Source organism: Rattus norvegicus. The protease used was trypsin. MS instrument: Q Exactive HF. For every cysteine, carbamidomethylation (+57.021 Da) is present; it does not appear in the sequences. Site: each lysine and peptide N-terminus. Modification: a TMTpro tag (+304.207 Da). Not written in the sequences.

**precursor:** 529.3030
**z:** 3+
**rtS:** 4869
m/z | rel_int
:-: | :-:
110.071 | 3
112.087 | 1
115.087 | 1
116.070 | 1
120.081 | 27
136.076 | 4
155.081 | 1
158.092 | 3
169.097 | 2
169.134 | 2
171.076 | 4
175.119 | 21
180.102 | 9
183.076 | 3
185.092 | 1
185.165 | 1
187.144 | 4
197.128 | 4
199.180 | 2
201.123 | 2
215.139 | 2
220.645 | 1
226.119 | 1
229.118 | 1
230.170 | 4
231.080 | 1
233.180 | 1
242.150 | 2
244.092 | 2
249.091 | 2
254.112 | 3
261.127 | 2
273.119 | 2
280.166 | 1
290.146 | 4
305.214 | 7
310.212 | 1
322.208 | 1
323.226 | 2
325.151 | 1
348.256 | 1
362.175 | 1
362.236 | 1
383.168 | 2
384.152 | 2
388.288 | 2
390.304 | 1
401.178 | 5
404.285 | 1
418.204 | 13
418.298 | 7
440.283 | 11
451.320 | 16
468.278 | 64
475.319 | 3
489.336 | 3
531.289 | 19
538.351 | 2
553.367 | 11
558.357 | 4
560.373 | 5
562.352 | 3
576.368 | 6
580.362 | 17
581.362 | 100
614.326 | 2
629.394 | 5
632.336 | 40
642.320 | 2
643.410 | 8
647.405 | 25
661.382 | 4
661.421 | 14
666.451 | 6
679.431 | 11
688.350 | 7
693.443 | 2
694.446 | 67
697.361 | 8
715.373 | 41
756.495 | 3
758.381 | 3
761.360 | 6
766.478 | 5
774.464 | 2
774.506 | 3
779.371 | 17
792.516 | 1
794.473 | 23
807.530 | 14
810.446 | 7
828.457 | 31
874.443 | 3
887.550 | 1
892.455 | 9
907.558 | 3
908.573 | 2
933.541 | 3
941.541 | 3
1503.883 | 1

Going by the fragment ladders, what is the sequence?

The neutral mass is 1584.887 Da for the 3+ precursor at m/z 529.3030.

y-ion series, C-terminus onward, starting at 19.018 (water plus a proton):
y1 175.119: +156.101 = R
y2 290.146: +115.027 = D
y3 418.204: +128.058 = Q
y4 531.289: +113.085 = L/I
y5 632.336: +101.047 = T
y6 779.371: +147.035 = M(+15.99)
y7 892.455: +113.084 = L/I
Last y ion to MH+: 693.44 = residues not identified by this step

b ions in order from the N-terminus, measured from a proton (1.007):
b1 468.278: +467.271 = Y with the terminal +304.21
b2 581.362: +113.084 = L/I
b3 694.446: +113.084 = L/I
b4 807.530: +113.084 = L/I

Match: YIILM[+15.9949]TLQDR, calculated mass 1584.887 Da. The ladders do not distinguish L from I.

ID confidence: 99%
Annotated peaks: 581.362 b2; 694.446 b3; 468.278 b1; 715.373 y6-CH4SO; 632.336 y5; 828.457 y7-CH4SO; 175.119 y1; 531.289 y4; 779.371 y6; 807.530 b4; 418.204 y3; 440.283 a1; 553.367 a2; 892.455 y7; 305.214 whole tag; 761.360 y6-H2O; 666.451 a3; 401.178 y3-NH3; 197.128 int. TL-H2O; 290.146 y2; 187.144 int. TL-CO; 136.076 immonium Y; 158.092 y1-NH3; 941.541 y8-CH4SO; 874.443 y7-H2O; 614.326 y5-H2O; 261.127 int. LM[+15.9949]; 215.139 int. TL; 273.119 y2-NH3; 249.091 int. M[+15.9949]T; 244.092 int. QD; 242.150 int. LQ; 112.087 immonium R-NH3; 362.175 int. LM[+15.9949]T; 231.080 int. M[+15.9949]T-H2O